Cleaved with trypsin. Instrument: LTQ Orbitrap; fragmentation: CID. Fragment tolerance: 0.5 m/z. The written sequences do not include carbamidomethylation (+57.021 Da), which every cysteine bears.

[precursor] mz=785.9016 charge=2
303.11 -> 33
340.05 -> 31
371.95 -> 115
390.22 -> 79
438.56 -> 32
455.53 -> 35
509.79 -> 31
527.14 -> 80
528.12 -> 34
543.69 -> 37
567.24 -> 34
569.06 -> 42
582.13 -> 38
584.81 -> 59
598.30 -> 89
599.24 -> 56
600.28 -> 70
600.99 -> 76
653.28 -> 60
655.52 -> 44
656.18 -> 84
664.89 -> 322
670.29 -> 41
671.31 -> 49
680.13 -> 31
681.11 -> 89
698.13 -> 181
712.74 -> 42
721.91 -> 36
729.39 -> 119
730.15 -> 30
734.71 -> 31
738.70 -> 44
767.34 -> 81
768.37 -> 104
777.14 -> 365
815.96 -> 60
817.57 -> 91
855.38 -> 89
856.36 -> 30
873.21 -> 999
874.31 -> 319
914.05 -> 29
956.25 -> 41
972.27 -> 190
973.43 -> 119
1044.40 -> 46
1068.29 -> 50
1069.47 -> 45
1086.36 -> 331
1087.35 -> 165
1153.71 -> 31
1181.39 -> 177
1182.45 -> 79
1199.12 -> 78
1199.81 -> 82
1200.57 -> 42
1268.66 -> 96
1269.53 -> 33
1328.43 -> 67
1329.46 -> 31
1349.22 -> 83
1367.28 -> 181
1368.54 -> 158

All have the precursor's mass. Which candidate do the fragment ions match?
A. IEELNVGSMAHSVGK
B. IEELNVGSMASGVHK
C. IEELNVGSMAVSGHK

A - IEELNVGSMAHSVGK. Matched b and y ions per candidate: 22 for A, 18 for B and 18 for C.

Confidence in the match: confident
Peak annotations: y3 303.11; b3 371.95; y4 390.22; y5 527.14; y5 iso1 528.12; y11++ 543.69; b5-NH3 582.13; y6 598.30; y12++ 600.28; y13++ 664.89; a6 670.29; b6-H2O 680.13; b6-NH3 681.11; b6 698.13; y7 or y14++ 729.39; prec-H2O++ 777.14; y9-H2O 855.38; y9 873.21; y9 iso1 874.31; b9-NH3 956.25; y10 972.27; b10 1044.40; y11-H2O 1068.29; y11 1086.36; y11 iso1 1087.35; b11 1181.39; b12 1268.66; b12 iso1 1269.53; y13 1328.43; y13 iso1 1329.46; b13 1367.28